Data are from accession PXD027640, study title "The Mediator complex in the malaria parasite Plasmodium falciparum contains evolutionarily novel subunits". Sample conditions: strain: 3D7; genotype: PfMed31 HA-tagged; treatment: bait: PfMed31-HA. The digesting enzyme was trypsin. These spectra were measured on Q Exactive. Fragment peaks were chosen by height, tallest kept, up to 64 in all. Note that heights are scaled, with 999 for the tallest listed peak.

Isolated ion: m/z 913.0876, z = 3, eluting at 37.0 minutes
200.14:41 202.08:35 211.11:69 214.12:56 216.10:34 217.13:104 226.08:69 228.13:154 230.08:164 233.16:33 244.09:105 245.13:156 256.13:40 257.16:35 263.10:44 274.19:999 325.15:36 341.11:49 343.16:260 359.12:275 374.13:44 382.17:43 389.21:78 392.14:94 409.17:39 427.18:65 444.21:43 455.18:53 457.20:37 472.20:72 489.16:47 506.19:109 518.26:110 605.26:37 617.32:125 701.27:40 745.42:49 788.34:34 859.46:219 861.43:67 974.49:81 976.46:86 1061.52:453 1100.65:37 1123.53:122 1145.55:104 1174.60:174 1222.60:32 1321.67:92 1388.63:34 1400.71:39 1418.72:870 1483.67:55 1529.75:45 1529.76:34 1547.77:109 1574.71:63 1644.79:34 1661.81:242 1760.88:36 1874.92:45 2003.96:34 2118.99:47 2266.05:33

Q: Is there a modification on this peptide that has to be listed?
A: No, there is none to report.

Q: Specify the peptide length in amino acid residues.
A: 23 residues.

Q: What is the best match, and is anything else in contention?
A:
1) INDEFDENVNEPFISDNKVEDVR (0.99)

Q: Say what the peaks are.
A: [(274.19, "y2"), (389.21, "y3"), (518.26, "y4"), (617.32, "y5"), (745.42, "y6"), (859.46, "y7"), (974.49, "y8"), (1061.52, "y9"), (1174.60, "y10"), (1321.67, "y11"), (1418.72, "y12"), (1547.77, "y13"), (1661.81, "y14"), (1760.88, "y15"), (1874.92, "y16"), (2003.96, "y17"), (2118.99, "y18"), (2266.05, "y19"), (228.13, "b2"), (343.16, "b3"), (472.20, "b4"), (257.16, "y2-NH3"), (1400.71, "y12-H2O"), (1529.76, "y13-H2O"), (1644.79, "y14-NH3"), (211.11, "b2-NH3"), (325.15, "b3-H2O"), (455.18, "b4-NH3"), (200.14, "a2"), (444.21, "a4"), (202.08, "internal ND-CO"), (214.12, "internal NV"), (216.10, "internal EN-CO"), (217.13, "internal PF-CO"), (226.08, "internal EN-H2O"), (230.08, "internal ND"), (244.09, "internal EN"), (245.13, "internal PF"), (263.10, "internal FD"), (341.11, "internal NDE-H2O"), (359.12, "internal NDE"), (374.13, "internal DEF-H2O"), (392.14, "internal DEF"), (457.20, "internal ENVN"), (506.19, "internal NDEF")]

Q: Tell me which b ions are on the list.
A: b2, b3 and b4.

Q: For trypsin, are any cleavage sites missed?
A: After K18; 1 in total.

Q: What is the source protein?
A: Glycylpeptide N-tetradecanoyltransferase (NMT, Q8ILW6), residues 39 to 61.